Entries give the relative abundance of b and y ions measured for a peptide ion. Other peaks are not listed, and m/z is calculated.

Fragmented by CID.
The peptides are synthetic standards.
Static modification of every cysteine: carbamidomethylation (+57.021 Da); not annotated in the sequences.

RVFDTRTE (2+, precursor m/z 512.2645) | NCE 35
249.108 : 20 "y_2"
256.177 : 10 "b_2"
388.214 : 70 "b_6^2"
403.245 : 50 "b_3"
438.738 : 40 "b_7^2"
506.257 : 999 "y_4"
518.272 : 719 "b_4"
619.320 : 10 "b_5"
768.352 : 20 "y_6"
867.421 : 30 "y_7"

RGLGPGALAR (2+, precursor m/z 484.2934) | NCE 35
175.119 : 879 "y_1"
214.130 : 30 "b_2"
241.148 : 10 "b_5^2"
246.156 : 60 "y_2"
269.658 : 20 "b_6^2"
292.679 : 60 "y_6^2"
305.177 : 170 "b_7^2"
321.190 : 20 "y_7^2"
327.214 : 110 "b_3"
359.240 : 70 "y_3"
361.719 : 80 "b_8^2"
377.732 : 40 "y_8^2"
384.235 : 180 "b_4"
397.238 : 60 "b_9^2"
406.243 : 50 "y_9^2"
430.277 : 80 "y_4"
487.299 : 20 "y_5"
538.310 : 140 "b_6"
584.352 : 280 "y_6"
609.347 : 649 "b_7"
641.373 : 320 "y_7"
722.431 : 709 "b_8"
754.457 : 200 "y_8"
793.468 : 999 "b_9"
811.478 : 809 "y_9"

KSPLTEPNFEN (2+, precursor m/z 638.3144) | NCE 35
216.134 : 30 "b_2"
262.103 : 40 "y_2"
409.172 : 60 "y_3"
426.271 : 110 "b_4"
507.766 : 90 "b_9^2"
523.215 : 20 "y_4"
527.319 : 280 "b_5"
572.288 : 350 "b_10^2"
620.267 : 999 "y_5"
656.361 : 629 "b_6"
749.310 : 280 "y_6"
753.414 : 20 "b_7"
850.358 : 150 "y_7"
867.457 : 130 "b_8"
1014.525 : 250 "b_9"
1060.495 : 130 "y_9"
1143.568 : 410 "b_10"
1147.527 : 20 "y_10"

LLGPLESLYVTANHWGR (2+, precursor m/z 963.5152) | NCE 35
381.250 : 60 "b_4"
418.220 : 100 "y_3"
494.334 : 20 "b_5"
552.273 : 20 "y_9^2"
555.279 : 160 "y_4"
608.815 : 20 "y_10^2"
623.376 : 60 "b_6"
652.331 : 40 "y_11^2"
669.322 : 240 "y_5"
710.408 : 50 "b_7"
716.852 : 20 "y_12^2"
740.359 : 250 "y_6"
773.394 : 30 "y_13^2"
821.920 : 330 "y_14^2"
823.492 : 100 "b_8"
841.406 : 779 "y_7"
850.431 : 999 "y_15^2"
876.459 : 30 "b_16^2"
906.973 : 190 "y_16^2"
940.475 : 460 "y_8"
986.556 : 40 "b_9"
1085.624 : 110 "b_10"
1103.538 : 569 "y_9"
1186.672 : 30 "b_11"
1216.622 : 150 "y_10"
1257.709 : 30 "b_12"
1303.654 : 430 "y_11"
1371.752 : 30 "b_13"
1432.697 : 130 "y_12"
1508.811 : 90 "b_14"
1545.781 : 10 "y_13"
1642.834 : 10 "y_14"
1694.890 : 60 "b_15"
1699.855 : 30 "y_15"
1751.911 : 20 "b_16"

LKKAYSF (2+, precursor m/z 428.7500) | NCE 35
166.086 : 350 "y_1"
242.186 : 150 "b_2"
253.118 : 240 "y_2"
346.211 : 110 "b_6^2"
370.281 : 40 "b_3"
372.208 : 210 "y_6^2"
416.182 : 370 "y_3"
441.318 : 60 "b_4"
487.219 : 20 "y_4"
604.382 : 190 "b_5"
615.314 : 999 "y_5"
691.414 : 250 "b_6"
743.409 : 210 "y_6"

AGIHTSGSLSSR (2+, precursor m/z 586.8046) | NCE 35
262.151 : 37 "y_2"
349.183 : 74 "y_3"
379.209 : 259 "b_4"
462.267 : 148 "y_4"
466.233 : 777 "y_9^2"
480.257 : 259 "b_5"
522.775 : 333 "y_10^2"
549.299 : 185 "y_5"
551.286 : 148 "y_11^2"
567.289 : 111 "b_6"
606.321 : 296 "y_6"
693.353 : 666 "y_7"
711.342 : 37 "b_8"
794.400 : 999 "y_8"
824.426 : 74 "b_9"
931.459 : 148 "y_9"

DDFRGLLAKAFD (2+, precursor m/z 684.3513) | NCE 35
281.113 : 20 "y_2"
352.150 : 10 "y_3"
480.245 : 60 "y_4"
508.780 : 20 "b_9^2"
534.231 : 30 "b_4"
544.298 : 280 "b_10^2"
551.282 : 50 "y_5"
569.324 : 999 "y_10^2"
617.833 : 140 "b_11^2"
626.838 : 160 "y_11^2"
664.366 : 20 "y_6"
704.336 : 50 "b_6"
817.420 : 140 "b_7"
834.472 : 20 "y_8"
888.457 : 270 "b_8"
1016.552 : 140 "b_9"
1087.589 : 30 "b_10"